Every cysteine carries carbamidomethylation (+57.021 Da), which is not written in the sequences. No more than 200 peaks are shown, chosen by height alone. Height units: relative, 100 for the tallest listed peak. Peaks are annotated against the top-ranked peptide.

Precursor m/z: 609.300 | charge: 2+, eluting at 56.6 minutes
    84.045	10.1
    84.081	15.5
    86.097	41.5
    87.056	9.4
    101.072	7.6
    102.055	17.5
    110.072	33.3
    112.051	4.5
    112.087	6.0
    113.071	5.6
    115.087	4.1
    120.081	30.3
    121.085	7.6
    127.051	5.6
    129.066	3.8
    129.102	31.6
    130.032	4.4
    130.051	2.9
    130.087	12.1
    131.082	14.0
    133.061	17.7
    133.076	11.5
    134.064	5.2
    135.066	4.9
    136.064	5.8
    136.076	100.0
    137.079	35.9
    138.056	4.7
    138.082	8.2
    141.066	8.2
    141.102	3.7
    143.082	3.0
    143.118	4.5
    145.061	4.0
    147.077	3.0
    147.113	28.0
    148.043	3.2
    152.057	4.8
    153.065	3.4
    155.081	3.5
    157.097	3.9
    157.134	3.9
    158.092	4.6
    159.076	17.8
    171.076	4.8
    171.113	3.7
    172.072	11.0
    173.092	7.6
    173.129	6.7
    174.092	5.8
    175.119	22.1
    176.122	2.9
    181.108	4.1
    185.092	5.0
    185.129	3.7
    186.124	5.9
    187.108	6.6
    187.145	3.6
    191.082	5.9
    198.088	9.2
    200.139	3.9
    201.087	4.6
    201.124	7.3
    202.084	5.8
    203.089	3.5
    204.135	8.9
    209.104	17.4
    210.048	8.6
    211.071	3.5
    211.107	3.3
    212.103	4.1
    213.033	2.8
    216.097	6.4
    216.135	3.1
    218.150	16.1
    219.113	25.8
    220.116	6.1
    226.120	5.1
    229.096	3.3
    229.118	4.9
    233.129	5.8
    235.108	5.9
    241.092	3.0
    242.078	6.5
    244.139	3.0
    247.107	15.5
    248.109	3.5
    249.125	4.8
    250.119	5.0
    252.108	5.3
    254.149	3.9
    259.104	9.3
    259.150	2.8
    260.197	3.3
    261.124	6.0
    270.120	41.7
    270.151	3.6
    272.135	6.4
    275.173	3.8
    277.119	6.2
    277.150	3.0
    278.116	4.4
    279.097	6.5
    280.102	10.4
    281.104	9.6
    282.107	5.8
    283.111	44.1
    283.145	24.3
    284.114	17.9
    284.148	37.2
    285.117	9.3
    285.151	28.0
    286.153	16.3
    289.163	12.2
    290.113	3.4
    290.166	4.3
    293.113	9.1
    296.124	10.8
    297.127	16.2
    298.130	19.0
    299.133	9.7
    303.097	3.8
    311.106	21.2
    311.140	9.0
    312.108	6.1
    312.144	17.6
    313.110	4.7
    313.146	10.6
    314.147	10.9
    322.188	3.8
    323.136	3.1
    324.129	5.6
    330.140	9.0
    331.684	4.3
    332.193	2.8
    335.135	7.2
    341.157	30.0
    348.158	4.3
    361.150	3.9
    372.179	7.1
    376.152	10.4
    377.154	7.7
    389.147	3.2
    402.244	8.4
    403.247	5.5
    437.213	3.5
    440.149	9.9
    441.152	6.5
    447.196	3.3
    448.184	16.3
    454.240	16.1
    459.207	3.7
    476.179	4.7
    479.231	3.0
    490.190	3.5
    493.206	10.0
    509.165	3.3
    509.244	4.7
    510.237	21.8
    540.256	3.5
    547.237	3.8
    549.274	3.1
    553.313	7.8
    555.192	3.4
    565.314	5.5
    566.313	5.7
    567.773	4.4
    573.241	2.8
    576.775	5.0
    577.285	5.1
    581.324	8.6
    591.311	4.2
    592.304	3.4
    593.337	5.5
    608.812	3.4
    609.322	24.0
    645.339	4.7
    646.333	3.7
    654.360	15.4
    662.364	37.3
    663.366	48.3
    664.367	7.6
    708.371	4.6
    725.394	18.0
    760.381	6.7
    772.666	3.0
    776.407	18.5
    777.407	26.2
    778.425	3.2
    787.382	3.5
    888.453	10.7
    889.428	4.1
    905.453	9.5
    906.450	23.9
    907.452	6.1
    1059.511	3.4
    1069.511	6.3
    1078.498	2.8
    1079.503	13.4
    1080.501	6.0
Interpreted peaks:
86.10 L/I immonium
87.06 N immonium
110.07 H immonium
131.08 a2
133.06 y1
134.06 y1 13C
136.08 Y immonium
141.07 b2-H2O
159.08 b2
198.09 b3-H2O
216.10 b3
241.09 internal SGN-H2O
252.11 y2-H2O
259.10 internal SGN
270.12 y2
322.19 internal IAH
324.13 y3-NH3
330.14 b4
335.14 internal GNY
341.16 y3
437.21 y4-NH3
454.24 y4
476.18 b5-NH3
493.21 b5
553.31 y5
654.36 y6
708.37 y7-NH3
725.39 y7
888.45 y8
1059.51 y10
Best hit: ASGNYATVIAHN
Estimated confidence: very strong, 99%
Close rivals: none found
Modified residues: none; Share of listed intensity explained: 24%; Cleavages seen: 10 of 11; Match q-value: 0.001; Source protein: Large ribosomal subunit protein uL2 (rpl-8, Q9XVF7); Species: Caenorhabditis elegans; Measured neutral mass: 1216.585 Da; Termini: one end was not made by the enzyme

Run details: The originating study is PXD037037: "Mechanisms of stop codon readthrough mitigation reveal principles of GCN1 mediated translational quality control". The study's record names Caenorhabditis elegans and Homo sapiens. Digestion enzyme: trypsin. Instrument: Q Exactive HF; fragmentation: HCD.